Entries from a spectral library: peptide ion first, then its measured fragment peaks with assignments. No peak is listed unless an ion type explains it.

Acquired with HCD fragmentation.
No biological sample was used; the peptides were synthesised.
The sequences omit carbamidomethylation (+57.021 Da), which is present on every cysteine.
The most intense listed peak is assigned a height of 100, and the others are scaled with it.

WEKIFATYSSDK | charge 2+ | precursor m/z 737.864
[129.102, 38] = y1-H2O
[130.086, 4] = y1-NH3
[147.113, 14] = y1
[159.092, 10] = immonium W
[262.139, 4] = y2
[288.134, 12] = a2
[316.129, 36] = b2
[349.172, 6] = y3
[427.197, 16] = b3-NH3
[436.202, 12] = y4
[444.223, 17] = b3
[539.300, 7] = b4-H2O
[540.284, 5] = b4-NH3
[557.308, 42] = b4
[571.794, 5] = y10-NH3^2
[580.303, 79] = y10^2
[599.268, 9] = y5
[644.824, 13] = y11^2
[700.312, 16] = y6
[704.378, 10] = b5
[728.861, 18] = precursor-H2O^2
[729.352, 45] = precursor-NH3^2
[771.351, 34] = y7
[775.415, 6] = b6
[918.419, 100] = y8
[1031.505, 61] = y9
[1159.600, 36] = y10
[1288.636, 9] = y11
[1328.620, 5] = b11
Certainty: 99%

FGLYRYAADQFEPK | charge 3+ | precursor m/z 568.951
[120.081, 56] = immonium F
[129.102, 4] = y1-H2O
[136.076, 4] = immonium Y
[147.113, 2] = y1
[177.102, 8] = a2
[205.097, 16] = b2
[226.156, 2] = y2-H2O
[244.166, 23] = y2
[318.181, 4] = b3
[355.196, 2] = y3-H2O
[373.208, 2] = y3
[382.185, 2] = y6^2
[436.227, 4] = b7^2
[500.922, 3] = y12^3
[520.278, 7] = y4
[529.259, 4] = b9^2
[562.945, 3] = precursor-H2O^3
[593.289, 3] = b10^2
[612.805, 6] = y10^2
[631.308, 2] = y5-NH3
[648.336, 8] = y5
[694.336, 42] = y11^2
[731.341, 2] = b12^2
[750.878, 48] = y12^2
[763.363, 11] = y6
[770.385, 2] = y13-H2O^2
[770.880, 3] = y13-H2O^2 iso1
[779.389, 100] = y13^2
[834.400, 11] = y7
[871.447, 4] = b7
[905.439, 2] = y8
[942.483, 3] = b8
[1057.508, 2] = b9
[1185.566, 2] = b10
Certainty: 99%

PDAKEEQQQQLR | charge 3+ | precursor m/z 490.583
[175.119, 6] = y1
[185.092, 6] = a2
[213.087, 9] = b2
[272.663, 1] = y4^2
[284.125, 3] = b3
[288.203, 5] = y2
[326.652, 1] = b6-H2O^2
[335.656, 2] = b6^2
[336.693, 2] = y5^2
[390.680, 2] = b7-H2O^2
[391.171, 2] = b7-NH3^2
[399.685, 4] = b7^2
[400.723, 2] = y6^2
[412.219, 1] = b4
[416.262, 14] = y3
[454.710, 1] = b8-H2O^2
[455.202, 4] = b8-NH3^2
[463.714, 8] = b8^2
[484.580, 15] = precursor-H2O^3
[484.908, 100] = precursor-NH3^3
[519.232, 1] = b9-NH3^2
[523.252, 4] = b5-H2O
[527.292, 2] = y4-NH3
[527.744, 5] = b9^2
[541.262, 1] = b5
[544.320, 23] = y4
[583.259, 1] = b10-NH3^2
[585.300, 1] = y9-NH3^2
[591.771, 4] = b10^2
[593.812, 5] = y9^2
[620.327, 1] = y10-H2O^2
[620.817, 7] = y10-NH3^2
[629.331, 34] = y10^2
[652.296, 4] = b6-H2O
[655.352, 3] = y5-NH3
[670.306, 3] = b6
[672.379, 14] = y5
[677.837, 2] = y11-H2O^2
[678.332, 17] = y11-NH3^2
[686.844, 74] = y11^2
[781.339, 1] = b7-NH3
[783.409, 1] = y6-NH3
[798.363, 4] = b7
[800.436, 3] = y6
[926.420, 2] = b8
[929.482, 2] = y7
[1058.520, 3] = y8
Certainty: 99%

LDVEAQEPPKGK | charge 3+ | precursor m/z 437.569
[129.102, 11] = y1-H2O
[147.113, 5] = y1
[187.108, 15] = y2-NH3
[200.103, 10] = internal AQ
[201.123, 46] = a2
[204.134, 10] = y2
[215.103, 13] = internal DV
[229.118, 72] = b2
[258.108, 6] = internal QE
[263.671, 19] = y5^2
[300.155, 5] = internal VEA
[311.135, 10] = internal EAQ-H2O
[319.187, 3] = y6-H2O^2
[323.208, 10] = internal PPK
[328.187, 7] = b3
[329.145, 10] = internal EAQ
[344.145, 11] = internal DVE
[361.533, 6] = y10^3
[383.217, 6] = y7-H2O^2
[383.707, 6] = y7-NH3^2
[392.221, 6] = y7^2
[415.182, 7] = internal DVEA
[427.740, 33] = y8^2
[429.282, 12] = y4
[457.229, 6] = b4
[458.188, 4] = internal EAQE
[483.256, 27] = y9-H2O^2
[492.261, 41] = y9^2
[526.335, 100] = y5
[528.266, 5] = b5
[541.796, 82] = y10^2
[590.302, 7] = y11-H2O^2
[599.309, 77] = y11^2
[637.367, 12] = y6-H2O
[655.378, 21] = y6
[656.323, 4] = b6
[766.410, 7] = y7-NH3
[783.436, 9] = y7
[854.473, 25] = y8
[983.516, 9] = y9
Certainty: 99%

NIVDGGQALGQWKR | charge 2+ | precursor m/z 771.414
[175.119, 19] = y1
[200.139, 65] = a2
[228.134, 77] = b2
[327.203, 31] = b3
[442.230, 14] = b4
[489.291, 8] = y3
[550.802, 46] = y10^2
[608.316, 23] = y11^2
[657.849, 100] = y12^2
[674.375, 35] = y5
[684.331, 10] = b7
[714.389, 19] = y13^2
[755.366, 9] = b8
[762.902, 92] = precursor-NH3^2
[787.460, 20] = y6
[858.492, 15] = y7
[1043.574, 15] = y9
[1100.596, 40] = y10
[1215.624, 87] = y11
[1314.690, 47] = y12
Certainty: 99%

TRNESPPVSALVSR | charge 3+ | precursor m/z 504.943
[175.119, 12] = y1
[334.161, 23] = b6-H2O^2
[343.167, 49] = b6^2
[361.220, 32] = y3
[391.693, 57] = b7^2
[441.228, 19] = b8^2
[463.277, 58] = y9^2
[474.304, 40] = y4
[484.739, 11] = b9^2
[511.256, 14] = b10-H2O^2
[545.342, 23] = y5
[570.261, 20] = b5-H2O
[588.274, 62] = b5
[632.374, 100] = y6
[731.442, 18] = y7
[828.495, 35] = y8
[881.449, 15] = b8
Certainty: 99%